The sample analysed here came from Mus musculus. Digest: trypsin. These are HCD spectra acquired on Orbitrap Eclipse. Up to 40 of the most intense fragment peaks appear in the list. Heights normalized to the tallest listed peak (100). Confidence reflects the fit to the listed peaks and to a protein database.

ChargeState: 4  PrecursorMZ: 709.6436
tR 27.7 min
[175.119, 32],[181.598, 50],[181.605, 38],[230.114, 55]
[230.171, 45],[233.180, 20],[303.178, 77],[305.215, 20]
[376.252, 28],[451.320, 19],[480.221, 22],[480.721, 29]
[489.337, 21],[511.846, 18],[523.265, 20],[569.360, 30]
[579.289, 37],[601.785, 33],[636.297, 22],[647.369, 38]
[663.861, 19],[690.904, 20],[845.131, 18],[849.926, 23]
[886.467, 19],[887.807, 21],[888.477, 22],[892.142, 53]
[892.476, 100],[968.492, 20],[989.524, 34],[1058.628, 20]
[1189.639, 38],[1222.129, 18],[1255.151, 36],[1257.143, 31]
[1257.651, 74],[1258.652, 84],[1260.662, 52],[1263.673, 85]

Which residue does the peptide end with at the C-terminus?
Arginine, symbol R.

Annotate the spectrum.
175.119 y1; 303.178 y2; 579.289 y4; 663.861 y7^2; 849.926 y10^2; 376.252 b1; 489.337 b2; 511.846 b4^2; 569.360 b5^2; 690.904 b7^2; 845.131 b13^3; 305.215 tag ion

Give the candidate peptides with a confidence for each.
(tmtpro)-AITK(tmtpro)DENEWK(tmtpro)EFEQR - 0.99

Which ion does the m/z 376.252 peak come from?
Identity of m/z 376.252: b1 - the first residue (A), charge 1+.

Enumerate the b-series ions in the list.
b1, b2, b4, b5, b7 and b13.

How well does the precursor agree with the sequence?
Using the theoretical m/z of 709.6419, one obtains an error of +2.4 ppm.